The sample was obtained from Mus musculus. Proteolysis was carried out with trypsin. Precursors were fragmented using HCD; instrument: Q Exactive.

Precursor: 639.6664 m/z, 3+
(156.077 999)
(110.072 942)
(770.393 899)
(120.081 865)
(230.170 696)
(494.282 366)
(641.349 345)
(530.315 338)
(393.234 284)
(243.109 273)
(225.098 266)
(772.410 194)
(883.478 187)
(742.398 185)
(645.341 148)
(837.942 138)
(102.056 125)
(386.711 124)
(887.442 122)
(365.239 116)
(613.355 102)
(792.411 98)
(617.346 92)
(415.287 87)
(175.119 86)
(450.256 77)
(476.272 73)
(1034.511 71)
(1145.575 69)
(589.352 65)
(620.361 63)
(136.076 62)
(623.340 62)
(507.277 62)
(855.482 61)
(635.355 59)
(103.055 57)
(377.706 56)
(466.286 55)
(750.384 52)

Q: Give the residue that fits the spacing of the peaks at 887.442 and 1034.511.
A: Spacing 147.069 -> phenylalanine (F), residue mass 147.068.

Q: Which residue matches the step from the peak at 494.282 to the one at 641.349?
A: The separation is 147.067, consistent with phenylalanine (F) at residue mass 147.068.

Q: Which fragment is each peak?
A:
  156.077 y1
  243.109 y2
  772.410 y5
  386.711 y5^2+
  887.442 y6
  1034.511 y7
  393.234 b1
  494.282 b2
  641.349 b3
  770.393 b4
  883.478 b5
  1145.575 b7
  837.942 b10^2+
  225.098 y2-H2O
  377.706 y5-H2O^2+
  476.272 b2-H2O
  623.340 b3-H2O
  365.239 a1
  466.286 a2
  613.355 a3
  742.398 a4
  855.482 a5
  415.287 int(GK(tmt))
  530.315 int(DGK(tmt))
  617.346 int(GK(tmt)DS)
  645.341 int(DGK(tmt)D)
  102.056 imm E
  110.072 imm H
  120.081 imm F
  136.076 imm Y
  230.170 cleaved tag

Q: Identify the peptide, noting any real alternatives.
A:
1. (tmt)-YTFEIFDGK(tmt)DSH	confident